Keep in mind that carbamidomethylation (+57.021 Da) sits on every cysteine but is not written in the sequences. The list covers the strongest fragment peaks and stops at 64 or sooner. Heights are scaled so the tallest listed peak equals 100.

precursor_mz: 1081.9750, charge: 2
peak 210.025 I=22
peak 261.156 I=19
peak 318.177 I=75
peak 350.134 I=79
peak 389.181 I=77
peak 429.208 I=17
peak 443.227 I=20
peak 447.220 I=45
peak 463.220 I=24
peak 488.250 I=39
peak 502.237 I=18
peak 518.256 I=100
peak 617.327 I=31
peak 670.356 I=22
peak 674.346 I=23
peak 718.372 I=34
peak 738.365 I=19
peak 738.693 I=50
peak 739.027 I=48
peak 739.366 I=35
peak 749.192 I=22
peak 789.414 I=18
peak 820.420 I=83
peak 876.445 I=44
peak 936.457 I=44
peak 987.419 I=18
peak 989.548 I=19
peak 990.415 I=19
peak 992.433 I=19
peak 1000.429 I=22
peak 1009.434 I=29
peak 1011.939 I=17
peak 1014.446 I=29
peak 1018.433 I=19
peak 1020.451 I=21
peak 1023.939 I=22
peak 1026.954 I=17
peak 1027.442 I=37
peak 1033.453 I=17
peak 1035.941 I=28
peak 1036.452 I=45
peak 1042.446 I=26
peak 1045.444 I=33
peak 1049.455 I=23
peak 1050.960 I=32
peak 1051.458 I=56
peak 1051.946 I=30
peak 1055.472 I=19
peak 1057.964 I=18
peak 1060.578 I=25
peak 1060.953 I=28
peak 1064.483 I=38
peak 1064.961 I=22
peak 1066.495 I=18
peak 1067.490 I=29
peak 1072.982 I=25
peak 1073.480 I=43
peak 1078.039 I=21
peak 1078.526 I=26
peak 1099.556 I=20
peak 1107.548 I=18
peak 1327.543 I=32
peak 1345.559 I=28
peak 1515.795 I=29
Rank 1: GEYLSGSQLDALSATVAEGNK, carrying an iron(III) ion in place of three protons (+52.911 Da) at an undetermined site
Confidence: highly likely
Protein's organism: Synechocystis sp.
Measured neutral mass: 2161.935 Da
Marked peaks:
peak 210.025 I=22 <none>
peak 261.156 I=19 <y2>
peak 318.177 I=75 <y3>
peak 350.134 I=79 <b3>
peak 389.181 I=77 <none>
peak 429.208 I=17 <y4-18>
peak 443.227 I=20 <none>
peak 447.220 I=45 <y4>
peak 463.220 I=24 <b4>
peak 488.250 I=39 <none>
peak 502.237 I=18 <none>
peak 518.256 I=100 <y5>
peak 617.327 I=31 <y6>
peak 670.356 I=22 <none>
peak 674.346 I=23 <none>
peak 718.372 I=34 <y7>
peak 738.365 I=19 <none>
peak 738.693 I=50 <none>
peak 739.027 I=48 <none>
peak 739.366 I=35 <none>
peak 749.192 I=22 <none>
peak 789.414 I=18 <y8>
peak 820.420 I=83 <none>
peak 876.445 I=44 <y9>
peak 936.457 I=44 <none>
peak 987.419 I=18 <none>
peak 989.548 I=19 <none>
peak 990.415 I=19 <none>
peak 992.433 I=19 <none>
peak 1000.429 I=22 <none>
peak 1009.434 I=29 <none>
peak 1011.939 I=17 <none>
peak 1014.446 I=29 <none>
peak 1018.433 I=19 <none>
peak 1020.451 I=21 <none>
peak 1023.939 I=22 <none>
peak 1026.954 I=17 <none>
peak 1027.442 I=37 <none>
peak 1033.453 I=17 <none>
peak 1035.941 I=28 <none>
peak 1036.452 I=45 <none>
peak 1042.446 I=26 <none>
peak 1045.444 I=33 <none>
peak 1049.455 I=23 <none>
peak 1050.960 I=32 <none>
peak 1051.458 I=56 <none>
peak 1051.946 I=30 <none>
peak 1055.472 I=19 <none>
peak 1057.964 I=18 <none>
peak 1060.578 I=25 <y11>
peak 1060.953 I=28 <none>
peak 1064.483 I=38 <none>
peak 1064.961 I=22 <none>
peak 1066.495 I=18 <none>
peak 1067.490 I=29 <none>
peak 1072.982 I=25 <precursor-18^2>
peak 1073.480 I=43 <precursor-18^2 M+1>
peak 1078.039 I=21 <none>
peak 1078.526 I=26 <none>
peak 1099.556 I=20 <none>
peak 1107.548 I=18 <none>
peak 1327.543 I=32 <none>
peak 1345.559 I=28 <none>
peak 1515.795 I=29 <none>

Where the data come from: Species of origin: Synechocystis sp. PCC 6803 substr. GT-S. Conditions of this sample: treatment: BS3 chemical cross-linking. Protease: trypsin. MS used: Q Exactive HF.